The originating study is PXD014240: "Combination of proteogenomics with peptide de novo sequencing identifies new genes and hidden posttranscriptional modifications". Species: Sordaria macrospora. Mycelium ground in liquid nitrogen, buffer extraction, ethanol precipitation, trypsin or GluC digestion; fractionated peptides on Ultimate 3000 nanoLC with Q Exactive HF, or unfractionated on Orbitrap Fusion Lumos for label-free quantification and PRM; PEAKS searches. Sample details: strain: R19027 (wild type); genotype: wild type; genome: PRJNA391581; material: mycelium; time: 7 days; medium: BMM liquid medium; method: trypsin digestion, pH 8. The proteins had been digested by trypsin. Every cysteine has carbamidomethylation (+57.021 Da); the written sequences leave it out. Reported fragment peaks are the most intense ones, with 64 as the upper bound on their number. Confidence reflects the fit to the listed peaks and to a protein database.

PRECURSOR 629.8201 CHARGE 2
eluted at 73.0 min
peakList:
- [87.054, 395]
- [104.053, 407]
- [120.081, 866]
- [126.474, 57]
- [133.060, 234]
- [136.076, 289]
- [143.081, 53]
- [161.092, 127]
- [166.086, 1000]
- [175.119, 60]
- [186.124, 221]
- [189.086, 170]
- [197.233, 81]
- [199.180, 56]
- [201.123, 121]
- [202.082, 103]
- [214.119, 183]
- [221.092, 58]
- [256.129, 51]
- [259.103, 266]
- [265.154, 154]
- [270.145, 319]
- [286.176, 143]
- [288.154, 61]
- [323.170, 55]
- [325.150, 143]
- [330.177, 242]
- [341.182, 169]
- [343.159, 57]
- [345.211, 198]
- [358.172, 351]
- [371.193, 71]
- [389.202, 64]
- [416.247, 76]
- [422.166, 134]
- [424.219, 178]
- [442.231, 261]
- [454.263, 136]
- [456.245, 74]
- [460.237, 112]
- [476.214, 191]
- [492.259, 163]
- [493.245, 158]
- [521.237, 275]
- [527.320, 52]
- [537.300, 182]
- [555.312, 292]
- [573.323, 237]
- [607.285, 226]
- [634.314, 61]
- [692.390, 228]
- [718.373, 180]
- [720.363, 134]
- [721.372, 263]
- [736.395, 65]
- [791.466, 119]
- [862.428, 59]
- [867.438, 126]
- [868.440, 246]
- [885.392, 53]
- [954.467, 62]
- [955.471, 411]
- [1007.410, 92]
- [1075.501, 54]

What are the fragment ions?
mz,ion
166.086,y1
120.081,imm F
87.054,imm N
358.172,internal-GSNV
270.145,b3-H2O
555.312,b6-H2O
136.076,imm Y
259.103,internal-GSN
442.231,b5-H2O
573.323,b6
718.373,b7-H2O
189.086,b2
265.154,y2
286.176,internal-TAL
422.166,internal-YGSN
161.092,a2
460.237,b5
371.193,b4-H2O
736.395,b7
389.202,b4
288.154,b3
862.428,b9-H2O

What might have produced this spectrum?
TSVTALYGSNVF
Confidence in the match: confident
Lower-ranked matches: nothing close